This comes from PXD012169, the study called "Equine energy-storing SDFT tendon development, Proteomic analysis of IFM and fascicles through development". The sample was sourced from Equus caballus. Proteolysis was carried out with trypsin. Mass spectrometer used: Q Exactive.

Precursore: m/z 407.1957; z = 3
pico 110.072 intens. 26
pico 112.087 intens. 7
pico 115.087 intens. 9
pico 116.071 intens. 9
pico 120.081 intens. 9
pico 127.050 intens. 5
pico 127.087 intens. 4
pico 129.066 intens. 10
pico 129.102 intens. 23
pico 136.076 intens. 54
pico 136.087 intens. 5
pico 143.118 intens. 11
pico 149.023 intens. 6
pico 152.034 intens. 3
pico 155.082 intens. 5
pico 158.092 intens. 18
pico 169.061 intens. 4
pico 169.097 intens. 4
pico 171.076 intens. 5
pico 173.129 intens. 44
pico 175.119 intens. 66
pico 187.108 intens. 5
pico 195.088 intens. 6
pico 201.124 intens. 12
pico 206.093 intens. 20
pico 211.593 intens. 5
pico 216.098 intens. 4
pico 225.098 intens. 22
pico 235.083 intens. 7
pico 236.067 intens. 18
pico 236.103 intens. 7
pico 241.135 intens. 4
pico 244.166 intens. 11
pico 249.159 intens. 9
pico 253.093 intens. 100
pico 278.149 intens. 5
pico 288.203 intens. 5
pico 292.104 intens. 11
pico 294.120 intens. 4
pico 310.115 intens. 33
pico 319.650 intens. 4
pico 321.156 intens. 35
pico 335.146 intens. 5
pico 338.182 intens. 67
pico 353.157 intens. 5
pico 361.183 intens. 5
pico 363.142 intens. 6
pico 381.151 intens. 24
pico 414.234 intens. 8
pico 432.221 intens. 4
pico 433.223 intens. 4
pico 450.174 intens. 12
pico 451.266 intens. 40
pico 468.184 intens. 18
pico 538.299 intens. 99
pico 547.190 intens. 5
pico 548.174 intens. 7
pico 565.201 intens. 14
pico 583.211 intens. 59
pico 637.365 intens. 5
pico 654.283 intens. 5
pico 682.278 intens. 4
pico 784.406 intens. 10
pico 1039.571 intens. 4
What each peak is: 110.072 imm(H) | 112.087 imm(R-NH3) | 127.050 b2++ | 129.066 internal GA | 136.076 imm(Y) | 158.092 y1-NH3+ | 169.097 internal VS-H2O | 173.129 internal SL-CO | 175.119 y1+ | 187.108 internal VS | 195.088 internal HG | 201.124 internal SL | 216.098 internal GAS | 225.098 a2+ | 235.083 b2-H2O+ | 253.093 b2+ | 310.115 b3+ | 321.156 y2-NH3+ | 338.182 y2+ | 353.157 a4+ | 363.142 b4-H2O+ | 381.151 b4+ | 450.174 b5-H2O+ | 451.266 y3+ | 468.184 b5+ | 538.299 y4+ | 565.201 b6-H2O+ | 583.211 b6+ | 637.365 y5+ | 654.283 a7+ | 682.278 b7+
Assignment: DHGASDVSLYR, 0.99
Theoretical neutral mass: 1218.5629 Da; Share of listed intensity explained: 77%; From protein: Collagen alpha-1(XII) chain (COL12A1, A0A3Q2HPX3); Protein positions: 1676-1686; Species: Equus caballus; Precursor neutral mass: 1218.565 Da; Termini: one end was not made by the enzyme